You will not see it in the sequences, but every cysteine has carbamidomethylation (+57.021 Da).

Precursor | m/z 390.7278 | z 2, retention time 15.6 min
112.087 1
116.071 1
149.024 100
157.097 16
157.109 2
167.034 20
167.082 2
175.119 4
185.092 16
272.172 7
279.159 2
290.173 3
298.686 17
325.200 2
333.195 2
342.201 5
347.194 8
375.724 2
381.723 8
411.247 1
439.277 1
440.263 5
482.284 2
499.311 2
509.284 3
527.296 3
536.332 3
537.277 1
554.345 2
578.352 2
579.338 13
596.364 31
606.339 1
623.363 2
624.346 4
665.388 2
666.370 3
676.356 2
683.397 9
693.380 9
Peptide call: PSPARPR
Estimated probability: 99%
PTMs: none; Intensity explained: 48%; Bond coverage: 5 of 6; Observed mass: 779.441 Da; Stretches of unproven order: A4-R5
Labelled peaks:
112.087 1 imm. R-NH3
116.071 1 n/a
149.024 100 n/a
157.097 16 a(2)
157.109 2 y(1)-H2O
167.034 20 n/a
167.082 2 b(2)-H2O
175.119 4 y(1)
185.092 16 b(2)
272.172 7 y(2)
279.159 2 n/a
290.173 3 y(5)-NH3++
298.686 17 y(5)++
325.200 2 PAR internal
333.195 2 y(6)-H2O++
342.201 5 y(6)++
347.194 8 n/a
375.724 2 n/a
381.723 8 prec-H2O++
411.247 1 y(3)-NH3
439.277 1 n/a
440.263 5 n/a
482.284 2 y(4)-NH3
499.311 2 y(4)
509.284 3 b(5)
527.296 3 n/a
536.332 3 n/a
537.277 1 n/a
554.345 2 n/a
578.352 2 n/a
579.338 13 y(5)-NH3
596.364 31 y(5)
606.339 1 b(6)
623.363 2 n/a
624.346 4 n/a
665.388 2 y(6)-H2O
666.370 3 y(6)-NH3
676.356 2 n/a
683.397 9 y(6)
693.380 9 n/a

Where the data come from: Sample source (organism): Homo sapiens. Frag. method: HCD.